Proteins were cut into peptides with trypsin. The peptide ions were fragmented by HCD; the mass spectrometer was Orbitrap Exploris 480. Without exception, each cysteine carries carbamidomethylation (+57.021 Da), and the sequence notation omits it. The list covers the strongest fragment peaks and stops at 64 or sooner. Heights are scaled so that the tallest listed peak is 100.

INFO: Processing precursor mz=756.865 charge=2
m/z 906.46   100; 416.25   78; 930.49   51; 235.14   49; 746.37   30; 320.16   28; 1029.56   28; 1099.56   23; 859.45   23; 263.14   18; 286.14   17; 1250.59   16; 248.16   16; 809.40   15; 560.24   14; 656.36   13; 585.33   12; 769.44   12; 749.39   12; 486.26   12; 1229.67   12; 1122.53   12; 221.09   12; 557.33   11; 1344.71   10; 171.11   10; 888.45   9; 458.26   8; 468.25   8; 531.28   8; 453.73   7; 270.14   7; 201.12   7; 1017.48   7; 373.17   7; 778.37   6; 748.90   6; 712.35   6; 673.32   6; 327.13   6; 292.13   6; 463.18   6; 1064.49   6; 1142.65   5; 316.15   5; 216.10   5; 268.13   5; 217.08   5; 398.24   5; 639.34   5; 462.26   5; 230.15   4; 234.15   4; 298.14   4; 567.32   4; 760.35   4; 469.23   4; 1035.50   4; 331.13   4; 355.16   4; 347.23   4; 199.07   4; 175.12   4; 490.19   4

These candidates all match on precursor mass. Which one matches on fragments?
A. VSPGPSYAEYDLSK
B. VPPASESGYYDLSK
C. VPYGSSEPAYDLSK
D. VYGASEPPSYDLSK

Candidate D.

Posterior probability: 99%
Annotation: internal GAS at 216.10, y2 at 234.15, a2 at 235.14, b2 at 263.14, internal YGA at 292.13, internal DLS-18 at 298.14, internal DLS at 316.15, b3 at 320.16, y3 at 347.23, y8^2+ at 453.73, internal PSYD at 463.18, internal PPSYD at 560.24, internal PPSYDL at 673.32, y6 at 712.35, y7 at 809.40, y8-18 at 888.45, y8 at 906.46, y9-18 at 1017.48, y9 at 1035.50, y10 at 1122.53, y12 at 1250.59